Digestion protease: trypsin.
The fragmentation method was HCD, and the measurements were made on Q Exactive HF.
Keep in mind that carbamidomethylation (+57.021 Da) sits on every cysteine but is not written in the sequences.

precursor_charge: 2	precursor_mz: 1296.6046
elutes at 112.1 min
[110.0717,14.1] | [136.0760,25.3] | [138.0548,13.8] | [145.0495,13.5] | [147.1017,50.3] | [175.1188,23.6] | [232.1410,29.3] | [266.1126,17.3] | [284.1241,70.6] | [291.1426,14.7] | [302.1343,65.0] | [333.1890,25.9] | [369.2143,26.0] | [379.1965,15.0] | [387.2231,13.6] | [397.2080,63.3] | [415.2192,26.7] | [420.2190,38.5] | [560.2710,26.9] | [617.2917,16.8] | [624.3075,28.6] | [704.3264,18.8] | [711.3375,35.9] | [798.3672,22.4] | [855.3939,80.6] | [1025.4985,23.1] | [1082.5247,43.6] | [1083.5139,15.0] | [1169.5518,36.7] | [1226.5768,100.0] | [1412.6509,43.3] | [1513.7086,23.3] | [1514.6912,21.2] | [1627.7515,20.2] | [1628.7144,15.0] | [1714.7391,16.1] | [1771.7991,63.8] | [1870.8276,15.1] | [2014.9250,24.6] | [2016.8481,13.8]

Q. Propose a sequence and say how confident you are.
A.
1) EATLYGSVGSNTWGSGGLGSSGFSTGR [99%]

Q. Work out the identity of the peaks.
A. 1226.58 (y14); 855.39 (y9); 284.12 (b3-H2O); 302.13 (b3); 1771.80 (y19); 397.21 (b4-H2O); 1082.52 (y12); 1412.65 (y15); 420.22 (y4); 1169.55 (y13); 711.34 (y7); 232.14 (y2); 624.31 (y6); 560.27 (b5-H2O); 415.22 (b4); 333.19 (y3); 136.08 (immonium Y); 2014.93 (y22); 175.12 (y1); 1513.71 (y16); 1025.50 (y11); 798.37 (y8); 1627.75 (y17); 704.33 (b7-H2O); 617.29 (b6-H2O); 387.22 (a4)